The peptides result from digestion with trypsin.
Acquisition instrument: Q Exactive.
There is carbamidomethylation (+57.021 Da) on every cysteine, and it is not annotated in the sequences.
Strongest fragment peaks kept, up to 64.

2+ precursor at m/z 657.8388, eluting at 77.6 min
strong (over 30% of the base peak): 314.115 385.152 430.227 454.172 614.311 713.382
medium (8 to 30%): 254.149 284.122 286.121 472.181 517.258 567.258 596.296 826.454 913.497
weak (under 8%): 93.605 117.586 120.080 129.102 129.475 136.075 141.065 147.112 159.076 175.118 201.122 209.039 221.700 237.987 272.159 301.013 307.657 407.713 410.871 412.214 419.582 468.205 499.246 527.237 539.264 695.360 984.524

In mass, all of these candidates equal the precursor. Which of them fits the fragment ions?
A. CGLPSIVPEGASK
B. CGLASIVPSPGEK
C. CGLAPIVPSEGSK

Answer B: CGLASIVPSPGEK.

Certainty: 0.99
Identified fragments: [(129.102, "y1-18"), (141.065, "int. AS-18"), (147.112, "y1"), (159.076, "int. AS"), (201.122, "int. SI"), (254.149, "int. LAS-18"), (272.159, "int. LAS"), (284.122, "int. PGE"), (307.657, "y6(2+)"), (412.214, "y4-18"), (430.227, "y4"), (468.205, "int. PSPGE"), (499.246, "y5-18"), (517.258, "y5"), (596.296, "y6-18"), (614.311, "y6"), (695.360, "y7-18"), (713.382, "y7"), (826.454, "y8"), (913.497, "y9"), (984.524, "y10")]